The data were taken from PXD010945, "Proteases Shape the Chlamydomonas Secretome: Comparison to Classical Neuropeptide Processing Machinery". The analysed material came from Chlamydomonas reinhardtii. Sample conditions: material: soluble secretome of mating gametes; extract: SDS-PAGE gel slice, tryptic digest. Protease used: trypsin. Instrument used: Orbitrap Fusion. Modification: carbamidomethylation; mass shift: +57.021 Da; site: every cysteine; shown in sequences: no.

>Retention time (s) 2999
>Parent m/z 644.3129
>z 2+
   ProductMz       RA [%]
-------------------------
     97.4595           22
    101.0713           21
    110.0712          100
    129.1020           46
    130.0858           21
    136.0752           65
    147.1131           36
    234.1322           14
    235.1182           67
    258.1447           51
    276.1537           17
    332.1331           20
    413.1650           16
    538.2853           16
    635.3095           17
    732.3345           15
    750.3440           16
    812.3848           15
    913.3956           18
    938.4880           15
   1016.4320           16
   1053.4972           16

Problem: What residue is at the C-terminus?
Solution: Lysine, symbol K.

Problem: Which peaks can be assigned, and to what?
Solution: [(147.1131, "y(1)+"), (276.1537, "y(2)+"), (538.2853, "y(4)+"), (938.4880, "y(8)+"), (1053.4972, "y(9)+"), (235.1182, "b(2)+"), (750.3440, "b(7)+"), (913.3956, "b(8)+"), (129.1020, "y(1)-H2O+"), (130.0858, "y(1)-NH3+"), (258.1447, "y(2)-H2O+"), (332.1331, "b(3)-H2O+"), (732.3345, "b(7)-H2O+"), (635.3095, "precursor-H2O++"), (413.1650, "int PDAE"), (110.0712, "H immonium"), (136.0752, "Y immonium")]

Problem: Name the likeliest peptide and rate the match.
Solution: HPDAESLYVEK (99%)

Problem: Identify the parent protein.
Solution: Glutamyl-tRNA(Gln) amidotransferase subunit C, chloroplastic/mitochondrial (GATC, A0A2K3DGR2), residues 192 to 202.

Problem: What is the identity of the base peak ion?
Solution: The identity of the m/z 110.0712 peak is H immonium: the immonium ion of histidine.

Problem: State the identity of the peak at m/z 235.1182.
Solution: m/z 235.1182 is b(2)+: the first 2 residues (HP), charge 1+.

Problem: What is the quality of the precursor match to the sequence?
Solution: m/z (calc) = 644.3144; error = -2.4 ppm.